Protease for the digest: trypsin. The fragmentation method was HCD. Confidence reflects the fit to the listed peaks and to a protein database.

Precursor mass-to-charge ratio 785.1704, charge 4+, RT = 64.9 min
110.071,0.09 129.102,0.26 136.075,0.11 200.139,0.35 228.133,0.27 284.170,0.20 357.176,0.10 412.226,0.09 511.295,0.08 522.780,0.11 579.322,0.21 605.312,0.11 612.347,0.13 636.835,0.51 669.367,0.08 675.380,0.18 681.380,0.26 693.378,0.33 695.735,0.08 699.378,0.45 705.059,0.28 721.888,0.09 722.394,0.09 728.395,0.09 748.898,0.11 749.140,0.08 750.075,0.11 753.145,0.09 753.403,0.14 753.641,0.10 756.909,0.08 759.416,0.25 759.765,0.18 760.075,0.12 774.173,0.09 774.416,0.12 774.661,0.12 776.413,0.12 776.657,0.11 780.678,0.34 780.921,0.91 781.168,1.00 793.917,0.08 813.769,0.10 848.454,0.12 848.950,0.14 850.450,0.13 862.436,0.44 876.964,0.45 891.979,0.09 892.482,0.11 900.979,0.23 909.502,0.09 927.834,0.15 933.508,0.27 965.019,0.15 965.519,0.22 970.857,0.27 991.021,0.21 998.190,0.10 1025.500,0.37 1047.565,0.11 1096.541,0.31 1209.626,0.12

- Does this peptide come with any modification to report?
  No, there is none to report.

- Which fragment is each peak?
  imm(H) at 110.071, y1-H2O at 129.102, imm(Y) at 136.075, a2 at 200.139, b2 at 228.133, y2 at 284.170, b3 at 357.176, y3 at 412.226, y4 at 511.295, b9 2+ at 522.780, b10 2+ at 579.322, y10 2+ at 605.312, y5 at 612.347, b11 2+ at 636.835, y11 2+ at 669.367, b19 3+ at 681.380, b12 2+ at 693.378, y6 at 699.378, b20 3+ at 705.059, b13 2+ at 721.888, y20 3+ at 722.394, b21 3+ at 759.416, p-H2O 4+ at 780.678, p-NH3 4+ at 780.921, p-NH3 4+ iso1 at 781.168, b15 2+ at 793.917, b22 3+ at 813.769, y15 2+ at 848.454, y15 2+ iso1 at 848.950, b16 2+ at 850.450, y7 at 862.436, y16 2+ at 876.964, b17-H2O 2+ at 891.979, b17-NH3 2+ at 892.482, b17 2+ at 900.979, y25 3+ at 927.834, y17 2+ at 933.508, b18 2+ at 965.019, b18 2+ iso1 at 965.519, y26 3+ at 970.857, y18 2+ at 991.021, y8 at 1025.500, y19 2+ at 1047.565, y9 at 1096.541, y10 at 1209.626

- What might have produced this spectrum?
  NLENAKRFAIDIGGSLTKLAYYSTVQHK (prob. 99%)

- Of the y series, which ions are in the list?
  y2, y3, y4, y5, y6, y7, y8, y9, y10, y11, y15, y16, y17, y18, y19, y20, y25 and y26.

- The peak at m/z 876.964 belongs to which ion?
  The signal at m/z 876.964 corresponds to y16 2+, namely the last 16 residues (GGSLTKLAYYSTVQHK), charge 2+.